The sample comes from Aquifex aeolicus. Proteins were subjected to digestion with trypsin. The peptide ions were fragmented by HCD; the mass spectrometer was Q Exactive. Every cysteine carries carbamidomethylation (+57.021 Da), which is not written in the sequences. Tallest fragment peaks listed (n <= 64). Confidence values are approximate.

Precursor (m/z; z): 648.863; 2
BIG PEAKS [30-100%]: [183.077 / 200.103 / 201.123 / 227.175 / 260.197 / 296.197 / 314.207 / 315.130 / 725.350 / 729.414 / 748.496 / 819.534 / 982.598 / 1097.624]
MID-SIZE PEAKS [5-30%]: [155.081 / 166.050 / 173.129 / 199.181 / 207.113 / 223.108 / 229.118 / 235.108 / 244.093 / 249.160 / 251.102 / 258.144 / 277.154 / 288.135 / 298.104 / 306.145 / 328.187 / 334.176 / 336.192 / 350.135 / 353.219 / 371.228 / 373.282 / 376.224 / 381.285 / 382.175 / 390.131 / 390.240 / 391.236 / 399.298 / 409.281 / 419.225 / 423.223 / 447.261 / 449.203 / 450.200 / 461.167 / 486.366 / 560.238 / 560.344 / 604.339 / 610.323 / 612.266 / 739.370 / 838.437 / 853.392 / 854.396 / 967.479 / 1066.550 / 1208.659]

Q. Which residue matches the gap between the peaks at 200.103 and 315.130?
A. The residue matching the gap of 115.027 is aspartate (D), residue mass 115.027.

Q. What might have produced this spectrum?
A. AQDYAVYLILK 0.99

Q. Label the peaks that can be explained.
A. 183.077: b2-NH3; 200.103: b2; 260.197: y2; 298.104: b3-NH3; 315.130: b3; 334.176: YAV internal; 350.135: DYA internal; 373.282: y3; 376.224: VYL internal; 390.240: YLI internal; 447.261: AVYL internal; 449.203: DYAV internal; 461.167: b4-NH3; 486.366: y4; 604.339: y10-H2O++; 748.496: y6; 819.534: y7; 982.598: y8; 1097.624: y9; 1208.659: y10-NH3